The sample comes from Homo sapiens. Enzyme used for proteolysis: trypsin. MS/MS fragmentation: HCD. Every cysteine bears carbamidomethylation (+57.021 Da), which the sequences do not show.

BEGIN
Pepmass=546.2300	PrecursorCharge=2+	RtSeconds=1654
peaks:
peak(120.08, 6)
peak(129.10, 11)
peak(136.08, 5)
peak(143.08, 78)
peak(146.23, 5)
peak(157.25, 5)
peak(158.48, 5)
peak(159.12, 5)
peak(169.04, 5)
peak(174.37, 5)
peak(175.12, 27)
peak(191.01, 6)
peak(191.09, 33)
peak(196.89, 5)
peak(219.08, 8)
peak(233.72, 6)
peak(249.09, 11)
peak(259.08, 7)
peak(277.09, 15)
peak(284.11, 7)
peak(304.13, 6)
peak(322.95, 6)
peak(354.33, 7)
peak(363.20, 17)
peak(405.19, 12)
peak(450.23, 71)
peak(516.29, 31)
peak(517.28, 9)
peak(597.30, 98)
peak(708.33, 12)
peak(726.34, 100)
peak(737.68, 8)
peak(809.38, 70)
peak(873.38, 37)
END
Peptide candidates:
1. SMM(+15.99)EFSSTR, probability 0.99
Calculated monoisotopic mass: 1090.4423 Da | Share of listed intensity explained: 70% | Cleavages seen: 6 of 8 | From protein: Zinc finger protein 816 (ZNF816, Q0VGE8) | Residues: 69-77 | Taxon: Homo sapiens | Residues the ladder does not order: S1-M2, S7-T8
Labelled peaks:
Imm-F: 120.08
y1: 175.12
a2: 191.09
b2: 219.08
int M(+15.99)E-CO: 249.09
int M(+15.99)E-H2O: 259.08
int M(+15.99)E: 277.09
y3: 363.20
y4: 450.23
y5: 597.30
y6-H2O: 708.33
y6: 726.34
y7-CH4SO: 809.38
y7: 873.38